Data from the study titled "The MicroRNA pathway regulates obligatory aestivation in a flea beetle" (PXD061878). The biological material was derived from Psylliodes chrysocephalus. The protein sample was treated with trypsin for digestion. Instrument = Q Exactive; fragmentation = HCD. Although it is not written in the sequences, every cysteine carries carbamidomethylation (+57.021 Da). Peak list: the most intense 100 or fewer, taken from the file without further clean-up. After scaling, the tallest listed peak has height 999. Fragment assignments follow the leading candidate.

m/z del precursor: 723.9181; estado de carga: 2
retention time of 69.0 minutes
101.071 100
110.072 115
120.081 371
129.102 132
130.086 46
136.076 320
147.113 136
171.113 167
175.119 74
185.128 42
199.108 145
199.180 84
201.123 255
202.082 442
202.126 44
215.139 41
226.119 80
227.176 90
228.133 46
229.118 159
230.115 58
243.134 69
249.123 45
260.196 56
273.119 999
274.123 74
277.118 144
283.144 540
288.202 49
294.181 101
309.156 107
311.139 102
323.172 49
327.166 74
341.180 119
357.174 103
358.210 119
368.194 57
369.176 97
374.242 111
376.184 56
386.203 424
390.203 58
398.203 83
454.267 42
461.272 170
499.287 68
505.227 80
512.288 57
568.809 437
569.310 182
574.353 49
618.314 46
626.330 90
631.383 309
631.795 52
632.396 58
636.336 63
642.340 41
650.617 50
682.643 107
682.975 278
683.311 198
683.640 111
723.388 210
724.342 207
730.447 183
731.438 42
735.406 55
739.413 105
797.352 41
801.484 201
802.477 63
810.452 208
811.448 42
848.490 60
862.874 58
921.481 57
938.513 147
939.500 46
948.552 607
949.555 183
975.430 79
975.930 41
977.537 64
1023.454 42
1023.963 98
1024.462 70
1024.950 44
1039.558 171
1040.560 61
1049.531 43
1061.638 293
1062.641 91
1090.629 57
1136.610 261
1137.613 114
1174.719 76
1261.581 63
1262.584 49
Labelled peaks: b3 = 273.12 | y9 = 948.55 | b2 = 202.08 | b4 = 386.20 | immonium F = 120.08 | y6 = 631.38 | y10 = 1061.64 | y8 = 801.48 | y7 = 730.45 | y9 isotope = 949.56 | y4 = 461.27 | y1 = 147.11 | y1-H2O = 129.10 | a4 = 358.21 | y3 = 374.24 | b4-NH3 = 369.18 | y10 isotope = 1062.64 | y11 = 1174.72 | b3 isotope = 274.12 | b5 = 499.29 | b4-H2O = 368.19 | y2 = 260.20 | y5 = 574.35 | int(AVG) = 228.13 | y1-NH3 = 130.09
Hits:
1) SNALIFAVGLSNLK (confidence 99%)
Calculated monoisotopic mass: 1445.8242 Da; Protein: Uncharacterized protein (PSYICH_LOCUS4384, A0A9P0CR35); Species: Psylliodes chrysocephalus